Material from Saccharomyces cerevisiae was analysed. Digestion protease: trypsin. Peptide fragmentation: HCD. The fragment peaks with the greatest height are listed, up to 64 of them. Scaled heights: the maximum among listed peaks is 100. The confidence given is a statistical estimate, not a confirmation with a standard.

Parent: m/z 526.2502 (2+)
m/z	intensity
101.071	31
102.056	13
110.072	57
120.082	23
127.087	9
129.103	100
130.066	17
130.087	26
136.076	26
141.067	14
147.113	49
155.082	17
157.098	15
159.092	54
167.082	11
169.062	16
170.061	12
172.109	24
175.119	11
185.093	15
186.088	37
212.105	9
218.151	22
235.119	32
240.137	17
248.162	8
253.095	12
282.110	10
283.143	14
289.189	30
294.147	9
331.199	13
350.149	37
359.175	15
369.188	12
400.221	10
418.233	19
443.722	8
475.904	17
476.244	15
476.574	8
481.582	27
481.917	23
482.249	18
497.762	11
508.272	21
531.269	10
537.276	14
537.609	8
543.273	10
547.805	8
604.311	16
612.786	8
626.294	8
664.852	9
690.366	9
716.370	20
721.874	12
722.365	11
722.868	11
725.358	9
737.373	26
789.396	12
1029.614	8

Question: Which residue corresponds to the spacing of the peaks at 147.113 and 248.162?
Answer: It works out to 101.049, which fits threonine (T) (residue mass 101.048).

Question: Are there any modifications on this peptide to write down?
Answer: No modifications to list.

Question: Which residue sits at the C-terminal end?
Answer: That is lysine (K).

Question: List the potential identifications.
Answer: {"ANEPNFMTK": 0.98}

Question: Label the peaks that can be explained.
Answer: y1 at 147.113, y2 at 248.162, y6 at 737.373, y6^2 at 369.188, b2 at 186.088, y1-H2O at 129.103, y1-NH3 at 130.087, b2-NH3 at 169.062, immonium E at 102.056, immonium F at 120.082